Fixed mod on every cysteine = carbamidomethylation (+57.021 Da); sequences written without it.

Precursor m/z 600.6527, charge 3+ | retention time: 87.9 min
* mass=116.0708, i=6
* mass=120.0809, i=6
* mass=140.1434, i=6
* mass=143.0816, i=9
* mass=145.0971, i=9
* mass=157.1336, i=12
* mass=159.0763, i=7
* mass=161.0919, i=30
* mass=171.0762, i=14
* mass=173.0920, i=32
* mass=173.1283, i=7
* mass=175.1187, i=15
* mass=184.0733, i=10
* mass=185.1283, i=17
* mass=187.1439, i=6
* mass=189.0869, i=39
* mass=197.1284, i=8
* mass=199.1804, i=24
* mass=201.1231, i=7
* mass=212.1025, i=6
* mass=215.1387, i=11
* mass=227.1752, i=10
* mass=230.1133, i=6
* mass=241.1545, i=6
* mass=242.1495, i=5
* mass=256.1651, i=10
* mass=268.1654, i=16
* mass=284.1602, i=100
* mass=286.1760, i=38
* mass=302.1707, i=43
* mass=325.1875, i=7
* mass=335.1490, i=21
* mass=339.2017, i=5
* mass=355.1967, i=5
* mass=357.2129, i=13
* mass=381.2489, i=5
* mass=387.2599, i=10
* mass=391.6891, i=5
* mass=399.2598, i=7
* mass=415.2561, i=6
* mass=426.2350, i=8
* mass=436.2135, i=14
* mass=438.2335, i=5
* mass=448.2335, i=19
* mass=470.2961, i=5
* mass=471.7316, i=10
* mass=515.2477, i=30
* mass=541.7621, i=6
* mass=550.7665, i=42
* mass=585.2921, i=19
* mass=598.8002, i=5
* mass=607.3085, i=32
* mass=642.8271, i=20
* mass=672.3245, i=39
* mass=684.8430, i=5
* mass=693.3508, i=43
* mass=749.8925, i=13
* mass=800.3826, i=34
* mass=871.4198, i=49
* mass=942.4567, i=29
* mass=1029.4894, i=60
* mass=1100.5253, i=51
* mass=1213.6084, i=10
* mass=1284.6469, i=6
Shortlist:
  TSLITALASAAQSHLCR: near certain
Calculated mass: 1798.9360 Da | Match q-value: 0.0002 | Protein: Midasin (A0A0F7SRI6) | Precursor neutral mass: 1798.936 Da | Order taken from the database: T1-S2
Assigned peaks:
b(3)-18	284.16
y(9)	1029.49
y(10)	1100.53
y(7)	871.42
b(3)	302.17
y(13)^2	693.35
y(10)^2	550.77
b(2)	189.09
y(5)	672.32
int ITA	286.18
y(6)	800.38
y(11)^2	607.31
int TA	173.09
a(2)	161.09
y(9)^2	515.25
y(8)	942.46
int LI-28	199.18
y(2)	335.15
y(12)^2	642.83
y(4)	585.29
y(3)	448.23
int AL	185.13
int ITA-18	268.17
y(1)	175.12
b(2)-18	171.08
y(7)^2	436.21
int TALA	357.21
y(14)^2	749.89
int AL-28	157.13
int IT	215.14
y(8)^2	471.73
int LI	227.18
int ALA	256.17
a(4)	387.26
y(11)	1213.61
int TA-28	145.10
int AA	143.08
int IT-18	197.13
int SL	201.12
int LITA	399.26
int SL-28	173.13
int AS	159.08
b(4)	415.26
int IT-28	187.14
y(10)-18^2	541.76
int ASA-18	212.10
int ASA	230.11
y(12)	1284.65
y(11)-17^2	598.80
y(13)-17^2	684.84
y(6)-18^2	391.69

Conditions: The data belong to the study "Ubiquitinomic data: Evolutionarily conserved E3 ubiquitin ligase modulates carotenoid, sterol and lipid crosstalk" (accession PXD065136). Species of origin: Phaffia rhodozyma. The study asks how the E3 ubiquitin ligase PTR1 regulates carotenoid, sterol and lipid metabolism in the astaxanthin-producing yeast Xanthophyllomyces dendrorhous. Ubiquitinated peptides from wild-type strain CBS 6938 cells were compared with those from a PTR1-disrupted mutant. Sample details: strain: CBS 6938; genotype: wild type; material: cells; time: 12 h culture; extract: K-ε-GG ubiquitin remnant peptide enrichment. enzyme=trypsin. Setup: Q Exactive HF-X, HCD.